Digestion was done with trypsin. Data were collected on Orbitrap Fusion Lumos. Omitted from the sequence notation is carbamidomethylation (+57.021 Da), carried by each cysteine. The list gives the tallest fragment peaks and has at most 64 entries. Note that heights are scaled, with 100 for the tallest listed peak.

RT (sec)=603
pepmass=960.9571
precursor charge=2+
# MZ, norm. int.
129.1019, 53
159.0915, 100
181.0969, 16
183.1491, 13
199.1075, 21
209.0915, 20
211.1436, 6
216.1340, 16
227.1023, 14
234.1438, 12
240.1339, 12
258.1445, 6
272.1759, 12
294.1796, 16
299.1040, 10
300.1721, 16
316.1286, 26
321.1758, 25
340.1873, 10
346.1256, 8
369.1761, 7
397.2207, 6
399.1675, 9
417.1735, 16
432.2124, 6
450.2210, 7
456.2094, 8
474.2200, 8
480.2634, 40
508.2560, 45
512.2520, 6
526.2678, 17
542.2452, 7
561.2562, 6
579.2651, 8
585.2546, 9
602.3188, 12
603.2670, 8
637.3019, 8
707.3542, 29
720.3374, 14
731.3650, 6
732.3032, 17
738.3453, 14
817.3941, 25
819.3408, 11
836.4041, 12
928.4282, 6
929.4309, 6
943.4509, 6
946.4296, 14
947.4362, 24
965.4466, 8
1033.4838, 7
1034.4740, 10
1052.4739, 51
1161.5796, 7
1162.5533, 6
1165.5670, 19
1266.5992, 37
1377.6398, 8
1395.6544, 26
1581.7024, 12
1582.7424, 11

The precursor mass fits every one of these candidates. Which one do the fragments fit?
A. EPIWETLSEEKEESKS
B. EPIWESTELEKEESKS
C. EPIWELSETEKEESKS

Which one? A, EPIWETLSEEKEESKS. Per candidate, the matched b and y ions number 15 for A, 12 for B and 12 for C.

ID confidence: 0.99
Explained peaks: 159.0915 Imm-W, 183.1491 int. PI-CO, 199.1075 a2, 209.0915 b2-H2O, 211.1436 int. PI, 216.1340 y2-H2O, 227.1023 b2, 234.1438 y2, 240.1339 int. EK-H2O, 258.1445 int. EK, 272.1759 int. IW-CO, 300.1721 int. IW, 316.1286 int. WE, 321.1758 y3, 340.1873 b3, 346.1256 int. SEE, 432.2124 y4-H2O, 450.2210 y4, 474.2200 y8-H2O++, 508.2560 b4-H2O, 526.2678 b4, 561.2562 y5-H2O, 579.2651 y5, 637.3019 b5-H2O, 707.3542 y6, 738.3453 b6-H2O, 836.4041 y7, 947.4362 y8-H2O, 965.4466 y8, 1034.4740 y9-H2O, 1052.4739 y9, 1165.5670 y10, 1266.5992 y11, 1377.6398 y12-H2O, 1395.6544 y12, 1581.7024 y13, 1582.7424 b13-H2O